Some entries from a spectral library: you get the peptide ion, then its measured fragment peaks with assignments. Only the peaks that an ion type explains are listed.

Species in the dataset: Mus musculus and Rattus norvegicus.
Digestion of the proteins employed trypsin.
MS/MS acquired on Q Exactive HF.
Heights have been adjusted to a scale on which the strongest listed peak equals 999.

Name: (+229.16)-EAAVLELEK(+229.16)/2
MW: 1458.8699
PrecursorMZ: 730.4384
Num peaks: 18
230.169 999 intact tag
331.216 197 a1+
359.210 296 b1+
376.273 174 y1+
402.252 47 a2+
430.247 298 b2+
473.289 91 a3+
501.284 300 b3+
505.314 44 y2+
600.351 215 b4+
618.398 43 y3+
713.439 50 b5+
721.431 34 precursor-H2O++
747.442 50 y4+
842.479 124 b6+
860.527 109 y5+
959.594 38 y6+
1101.672 52 y8+
Reliability: confident, 99%

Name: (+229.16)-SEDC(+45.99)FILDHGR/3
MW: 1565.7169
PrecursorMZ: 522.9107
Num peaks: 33
110.071 384 imm H
112.086 23 imm R-NH3
120.080 975 imm F
158.091 58 y1-NH3+
167.092 16 int HG-CO
175.118 198 y1+
185.102 30 y3++
195.086 83 int HG
215.113 27 y2-NH3+
225.097 50 int DH-CO
230.169 235 intact tag
232.139 108 y2+
242.615 30 y4++
253.091 79 int DH
289.205 57 a1+
290.152 14 y5-H2O++
299.157 77 y5++
317.200 75 b1+
352.170 83 y3-NH3+
366.174 26 int LDH
369.197 947 y3+
418.247 102 a2+
446.242 164 b2+
467.196 44 y4-NH3+
484.224 317 y4+
561.268 999 b3+
597.306 493 y5+
682.269 97 a4+
710.264 710 b4+
710.388 172 y6+
829.338 167 a5+
857.333 556 b5+
970.409 110 b6+
Reliability: confident, 99%

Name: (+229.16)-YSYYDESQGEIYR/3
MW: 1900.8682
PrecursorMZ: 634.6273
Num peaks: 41
136.075 999 imm Y
158.092 89 y1-NH3+
169.060 35 int GE-H2O
175.118 221 y1+
186.086 19 int QG
187.070 39 int GE
198.086 20 int SQ-H2O
199.070 51 int ES-H2O
216.097 80 int SQ
217.081 47 int ES
230.169 483 intact tag
245.076 93 int DE
273.117 16 int SQG
279.096 94 int YD
315.128 23 int QGE
321.153 130 y2-NH3+
338.180 127 y2+
365.237 135 a1+
393.231 246 b1+
451.264 200 y3+
462.252 62 b2-H2O+
480.263 406 b2+
580.306 57 y4+
615.330 214 a3+
619.317 20 y5-H2O+
625.315 94 b3-H2O+
637.327 556 y5+
643.325 524 b3+
747.376 18 y6-H2O+
748.358 124 y6-NH3+
765.384 132 y6+
778.392 44 a4+
806.388 236 b4+
852.417 187 y7+
921.415 400 b5+
963.447 17 y8-H2O+
981.453 39 y8+
1050.456 70 b6+
1096.482 69 y9+
1119.474 18 b7-H2O+
1137.496 17 b7+
Reliability: confident, 99%

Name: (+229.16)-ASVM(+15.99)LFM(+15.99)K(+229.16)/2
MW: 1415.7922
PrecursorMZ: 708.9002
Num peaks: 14
120.080 57 imm F
230.169 653 intact tag
273.211 158 a1+
301.205 196 b1+
360.242 68 a2+
370.225 16 b2-H2O+
376.274 150 y1+
388.237 159 b2+
459.310 229 a3+
469.292 13 b3-H2O+
487.305 132 b3+
570.341 103 b4-CH4SO+
676.900 999 precursor-CH4SO++
719.462 15 y4-CH4SO+
Reliability: fairly confident, 95%

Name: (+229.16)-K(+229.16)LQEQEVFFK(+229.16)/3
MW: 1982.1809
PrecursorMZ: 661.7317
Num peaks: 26
120.080 197 imm F
230.169 999 intact tag
240.096 55 int QE-H2O
242.148 31 int LQ
258.107 32 int QE
294.215 80 b1++
350.758 37 b2++
376.273 330 y1+
414.786 144 b3++
479.308 162 b4++
523.341 254 y2+
543.337 171 b5++
587.426 93 b1+
607.857 425 b6++
655.729 73 precursor-H2O+++
656.058 188 precursor-NH3+++
657.392 254 b7++
670.408 300 y3+
700.510 38 b2+
730.926 82 b8++
731.426 83 b8++ M+1
769.479 149 y4+
828.566 32 b3+
898.521 52 y5+
957.609 34 b4+
1026.578 34 y6+
Reliability: confident, 99%

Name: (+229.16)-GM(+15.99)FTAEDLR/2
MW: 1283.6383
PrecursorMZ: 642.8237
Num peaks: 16
112.087 18 imm R-NH3
120.080 87 imm F
158.092 90 y1-NH3+
175.118 259 y1+
230.169 199 intact tag
271.175 103 y2-NH3+
287.189 54 b1+
288.201 860 y2+
370.227 64 b2-CH4SO+
403.227 20 y3+
434.226 20 b2+
603.307 72 y5+
610.825 999 precursor-CH4SO++
618.344 55 b4-CH4SO+
933.448 355 b7-CH4SO+
997.446 122 b7+
Reliability: confident, 99%